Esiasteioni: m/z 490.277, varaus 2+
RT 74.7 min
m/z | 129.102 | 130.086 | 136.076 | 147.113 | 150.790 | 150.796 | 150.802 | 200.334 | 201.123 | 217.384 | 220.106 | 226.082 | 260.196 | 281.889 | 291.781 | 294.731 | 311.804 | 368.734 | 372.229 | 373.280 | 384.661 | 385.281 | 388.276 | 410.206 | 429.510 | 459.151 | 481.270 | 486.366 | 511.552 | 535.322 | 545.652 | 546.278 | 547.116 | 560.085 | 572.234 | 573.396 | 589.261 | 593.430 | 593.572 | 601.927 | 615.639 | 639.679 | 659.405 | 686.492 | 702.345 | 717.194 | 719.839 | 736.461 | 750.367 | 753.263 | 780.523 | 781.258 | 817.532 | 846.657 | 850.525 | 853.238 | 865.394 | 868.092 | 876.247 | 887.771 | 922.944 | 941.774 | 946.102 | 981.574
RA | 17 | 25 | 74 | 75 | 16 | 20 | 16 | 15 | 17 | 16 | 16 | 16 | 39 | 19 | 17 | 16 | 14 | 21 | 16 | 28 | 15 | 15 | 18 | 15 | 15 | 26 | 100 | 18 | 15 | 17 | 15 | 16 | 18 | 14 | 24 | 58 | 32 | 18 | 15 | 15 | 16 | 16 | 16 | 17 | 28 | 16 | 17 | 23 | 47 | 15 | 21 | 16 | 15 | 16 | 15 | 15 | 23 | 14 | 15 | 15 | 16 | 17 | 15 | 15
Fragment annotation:
147.113	y1
260.196	y2
373.280	y3
486.366	y4
573.396	y5
736.461	y6
368.734	y6^2+
129.102	y1-18
130.086	y1-17
226.082	b2-18
589.261	b5-18
702.345	b6-18
481.270	precursor-18^2+
136.076	immonium Y
Best candidate: QDYSLLIK
Certainty: very strong
Modifications: none | Explained intensity: 39% | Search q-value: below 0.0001 | Protein match: Uncharacterized protein (CHLRE_12g531800v5, A8IVW2) | Position in protein: 105-112 | Precursor neutral mass: 978.539 Da | Order taken from the database: Q1-D2

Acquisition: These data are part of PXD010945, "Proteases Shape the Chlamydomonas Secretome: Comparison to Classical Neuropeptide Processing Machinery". The sample is from Chlamydomonas reinhardtii. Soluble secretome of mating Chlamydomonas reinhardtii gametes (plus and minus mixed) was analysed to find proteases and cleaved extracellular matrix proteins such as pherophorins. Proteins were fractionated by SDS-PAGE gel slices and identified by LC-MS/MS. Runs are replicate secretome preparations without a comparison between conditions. Recorded for this sample: material: soluble secretome of mating gametes; extract: SDS-PAGE gel slice, tryptic digest. Digestion was done with trypsin. Acquisition was done on Orbitrap Fusion.